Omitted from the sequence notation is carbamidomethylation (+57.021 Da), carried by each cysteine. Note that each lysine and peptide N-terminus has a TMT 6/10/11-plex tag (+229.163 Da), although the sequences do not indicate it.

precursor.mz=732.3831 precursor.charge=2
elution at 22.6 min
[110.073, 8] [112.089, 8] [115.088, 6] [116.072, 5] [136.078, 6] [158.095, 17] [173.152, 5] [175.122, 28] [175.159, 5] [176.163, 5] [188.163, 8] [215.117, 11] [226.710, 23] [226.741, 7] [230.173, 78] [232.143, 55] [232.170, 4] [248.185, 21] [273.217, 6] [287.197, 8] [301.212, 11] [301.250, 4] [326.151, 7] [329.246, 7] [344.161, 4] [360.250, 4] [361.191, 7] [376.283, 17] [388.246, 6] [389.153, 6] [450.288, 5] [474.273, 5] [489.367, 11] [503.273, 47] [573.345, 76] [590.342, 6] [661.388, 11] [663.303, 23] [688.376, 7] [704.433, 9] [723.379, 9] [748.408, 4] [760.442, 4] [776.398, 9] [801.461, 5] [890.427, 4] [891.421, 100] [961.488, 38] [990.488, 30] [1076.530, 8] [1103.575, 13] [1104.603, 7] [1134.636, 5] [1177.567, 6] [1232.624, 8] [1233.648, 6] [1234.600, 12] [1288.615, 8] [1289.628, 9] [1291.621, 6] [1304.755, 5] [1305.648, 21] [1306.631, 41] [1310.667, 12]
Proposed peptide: GTDCLDVLEGR
Probability correct: 0.99
Elemental formula: C57[13C]4H103N16[15N]O22S
Calculated monoisotopic mass: 1462.7289 Da
Intensity explained: 66%
Bonds covered: 10 of 10
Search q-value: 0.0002
From protein: Phragmoplastin DRP1C (DRP1C, Q8LF21)
Position in protein: 220-230
Taxon: Arabidopsis thaliana
Residues whose order the peaks leave open: none
Interpreted peaks:
175.12,y1
232.14,y2
361.19,y3
474.27,y4
573.35,y5
688.38,y6
801.46,y7
961.49,y8
1076.53,y9
1177.57,y10
287.20,b1
388.25,b2
503.27,b3
663.30,b4
776.40,b5
891.42,b6
990.49,b7
1103.58,b8
1232.62,b9
1289.63,b10
158.10,y1-NH3
215.12,y2-NH3
344.16,y3-NH3
360.25,a2
748.41,a5
723.38,p-H2O^2+
389.15,internal DCL
112.09,imm R-NH3
230.17,whole tag
1233.65,b9 M+1

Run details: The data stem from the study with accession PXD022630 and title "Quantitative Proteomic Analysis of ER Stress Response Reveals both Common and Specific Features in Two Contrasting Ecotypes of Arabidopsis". Sample: Arabidopsis thaliana. The sample: material: whole seedlings. The proteins had been digested by trypsin. The instrument was Q Exactive, and the fragmentation method was HCD.